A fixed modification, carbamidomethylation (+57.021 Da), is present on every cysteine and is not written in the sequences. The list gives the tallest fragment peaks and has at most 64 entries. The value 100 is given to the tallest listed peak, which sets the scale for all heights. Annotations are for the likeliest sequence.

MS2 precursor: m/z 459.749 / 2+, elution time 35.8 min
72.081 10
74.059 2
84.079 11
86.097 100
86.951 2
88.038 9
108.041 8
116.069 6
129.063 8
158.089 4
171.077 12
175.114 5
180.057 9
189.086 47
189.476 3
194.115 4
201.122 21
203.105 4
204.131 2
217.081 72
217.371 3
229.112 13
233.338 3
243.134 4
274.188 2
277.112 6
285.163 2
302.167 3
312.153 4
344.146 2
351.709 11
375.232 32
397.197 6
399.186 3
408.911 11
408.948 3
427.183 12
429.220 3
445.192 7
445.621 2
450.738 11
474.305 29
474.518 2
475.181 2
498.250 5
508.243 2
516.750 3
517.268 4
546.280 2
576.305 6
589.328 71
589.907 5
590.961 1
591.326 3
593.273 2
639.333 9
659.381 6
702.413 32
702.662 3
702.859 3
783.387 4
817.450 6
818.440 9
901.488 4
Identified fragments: 274.188 = y2 +VR, 375.232 = y3 +T, 474.305 = y4 +V, 589.328 = y5 +D, 702.413 = y6 +I, 351.709 = y6²⁺, 817.450 = y7 +D, 217.081 = b2 +TD, 445.192 = b4 +ID, 312.153 = b3-H2O, 427.183 = b4-H2O, 74.059 = a1, 189.086 = a2, 302.167 = a3, 450.738 = precursor-H2O²⁺, 201.122 = VT internal, 344.146 = DID internal, 72.081 = V immonium, 86.097 = L/I immonium, 88.038 = D immonium
Candidate: TDIDVTVR
Probability: 0.99
Could also be: none found
Mods: none; Elemental formula: C38H67N11O15; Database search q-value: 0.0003; Protein match: Membrane protease subunit, stomatin/prohibitin (hflC, I3R0Y1); Position in protein: 113-120; Organism: Haloferax mediterranei; Measured neutral mass: 917.483 Da

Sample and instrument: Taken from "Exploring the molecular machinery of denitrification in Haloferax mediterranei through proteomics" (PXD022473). Material from Haloferax mediterranei ATCC 33500 was analysed. Sample conditions: strain: R-4 (ATCC 33500); material: membrane fraction (detergent micelles); genotype: wild type; treatment: anaerobic with 50 mM nitrate (denitrifying); time: 6 days anaerobic incubation; medium: 20% salt water with 0.5% yeast extract; extract: Triton X-100 solubilised membrane proteins; method: reversed-phase peptide LC, positive ESI QTOF, Auto MS/MS. The peptides come from proteins digested with trypsin. Which fragmentation method? CID.